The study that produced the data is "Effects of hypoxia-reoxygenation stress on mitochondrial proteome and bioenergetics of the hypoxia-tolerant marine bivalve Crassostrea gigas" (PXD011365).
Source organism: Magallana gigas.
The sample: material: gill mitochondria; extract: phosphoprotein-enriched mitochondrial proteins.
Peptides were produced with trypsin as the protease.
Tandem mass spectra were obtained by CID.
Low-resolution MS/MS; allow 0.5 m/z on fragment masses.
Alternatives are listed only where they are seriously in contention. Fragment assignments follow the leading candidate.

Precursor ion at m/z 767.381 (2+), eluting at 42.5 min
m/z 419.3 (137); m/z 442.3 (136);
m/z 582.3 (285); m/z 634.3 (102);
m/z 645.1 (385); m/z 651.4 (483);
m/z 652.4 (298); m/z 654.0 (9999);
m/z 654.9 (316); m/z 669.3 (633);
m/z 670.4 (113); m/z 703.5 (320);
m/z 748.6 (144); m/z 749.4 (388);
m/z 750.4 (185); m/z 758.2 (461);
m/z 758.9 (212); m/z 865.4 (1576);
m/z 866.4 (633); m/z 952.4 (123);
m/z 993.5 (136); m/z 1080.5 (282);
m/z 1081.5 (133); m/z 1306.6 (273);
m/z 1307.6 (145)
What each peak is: 419.3 is y4, 582.3 is y5, 865.4 is y8, 1080.5 is y10, 1306.6 is y12, 654.0 is y12++, 703.5 is y13++, 669.3 is b7, 952.4 is b10, 651.4 is b7-H2O, 749.4 is b8-NH3, 670.4 is b7 iso1, 866.4 is y8 iso1, 1081.5 is y10 iso1, 1307.6 is y12 iso1
Sequence: AGVPESQPSVYSQGK, 99%
Modified residues: none | Formula: C66H104N18O24 | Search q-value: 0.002 | Measured neutral mass: 1532.747 Da | Peptide ends: one end was not made by the enzyme